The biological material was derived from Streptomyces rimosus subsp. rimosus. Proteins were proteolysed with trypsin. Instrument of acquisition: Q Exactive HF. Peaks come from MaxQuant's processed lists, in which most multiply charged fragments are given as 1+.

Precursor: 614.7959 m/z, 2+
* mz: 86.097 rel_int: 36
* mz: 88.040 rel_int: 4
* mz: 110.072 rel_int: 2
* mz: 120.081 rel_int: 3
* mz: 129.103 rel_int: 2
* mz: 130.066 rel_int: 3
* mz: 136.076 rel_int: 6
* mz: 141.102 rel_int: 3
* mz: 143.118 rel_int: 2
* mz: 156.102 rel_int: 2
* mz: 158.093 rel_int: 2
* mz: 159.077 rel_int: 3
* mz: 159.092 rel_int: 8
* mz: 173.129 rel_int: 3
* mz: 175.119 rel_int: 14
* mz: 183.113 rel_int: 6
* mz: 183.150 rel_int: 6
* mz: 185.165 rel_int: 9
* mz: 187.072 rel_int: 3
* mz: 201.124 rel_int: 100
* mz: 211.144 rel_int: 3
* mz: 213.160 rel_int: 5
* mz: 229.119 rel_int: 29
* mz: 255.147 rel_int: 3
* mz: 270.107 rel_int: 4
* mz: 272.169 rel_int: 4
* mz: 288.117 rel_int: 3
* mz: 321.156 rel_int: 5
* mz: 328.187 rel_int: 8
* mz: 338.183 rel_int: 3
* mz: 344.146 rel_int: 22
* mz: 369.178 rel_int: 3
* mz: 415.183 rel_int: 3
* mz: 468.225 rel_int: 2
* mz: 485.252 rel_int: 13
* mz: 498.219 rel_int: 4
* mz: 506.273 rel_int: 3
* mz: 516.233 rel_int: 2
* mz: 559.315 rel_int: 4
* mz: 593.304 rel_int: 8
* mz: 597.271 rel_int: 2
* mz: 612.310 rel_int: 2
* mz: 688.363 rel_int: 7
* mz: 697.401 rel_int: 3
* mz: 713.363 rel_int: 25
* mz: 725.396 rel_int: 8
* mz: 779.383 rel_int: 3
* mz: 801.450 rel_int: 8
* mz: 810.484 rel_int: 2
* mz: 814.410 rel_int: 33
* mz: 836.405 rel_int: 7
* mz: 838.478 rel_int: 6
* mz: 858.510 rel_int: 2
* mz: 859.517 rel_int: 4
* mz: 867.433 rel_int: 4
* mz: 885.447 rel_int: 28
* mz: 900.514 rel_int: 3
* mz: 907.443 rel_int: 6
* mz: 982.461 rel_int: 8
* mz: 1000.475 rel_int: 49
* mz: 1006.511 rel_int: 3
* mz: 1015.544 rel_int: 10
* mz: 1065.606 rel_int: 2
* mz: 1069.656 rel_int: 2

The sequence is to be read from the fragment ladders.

The precursor's neutral mass is 1227.577 Da, given m/z 614.7959 and charge 2+.

y-ion ladder, read starting at the C-terminus, from H2O plus a proton (19.018):
y1 175.119: +156.101 = R
y2 338.183: +163.064 = Y
y3 485.252: +147.069 = F
y5 713.363: +228.111 = a gap consistent with D + L/I, or E + V, or M + P
y6 814.410: +101.047 = T
y7 885.447: +71.037 = A
y8 1000.475: +115.028 = D
Remaining mass between the last y ion and MH+: 228.11 = a gap consistent with D + L/I, or E + V, or M + P

From a start of one proton (1.007), the b ions read from the N-terminal end:
b2 229.119: +228.112 = a gap consistent with D + L/I, or E + V, or M + P
b3 344.146: +115.027 = D
b4 415.183: +71.037 = A
b5 516.233: +101.050 = T

Together the steps give {228.112}DAT{228.111}FYR, with each open stretch written as its mass.

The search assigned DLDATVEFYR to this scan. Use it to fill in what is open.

- DL: calculated 228.111, observed 228.112
- VE: calculated 228.111, observed 228.111
The whole peptide comes to 1227.577 Da, against 1227.577 measured.

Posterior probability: 99%
Peak assignments: 86.097 immonium L/I, 88.040 a1, 120.081 immonium F, 136.076 immonium Y, 158.093 y1-NH3, 159.077 int DA-CO, 175.119 y1, 187.072 int DA, 201.124 a2, 229.119 b2, 270.107 int DAT-H2O, 288.117 int DAT, 321.156 y2-NH3, 338.183 y2, 344.146 b3, 415.183 b4, 468.225 y3-NH3, 485.252 y3, 498.219 b5-H2O, 516.233 b5, 597.271 y4-NH3, 713.363 y5, 814.410 y6, 867.433 y7-H2O, 885.447 y7, 982.461 y8-H2O, 1000.475 y8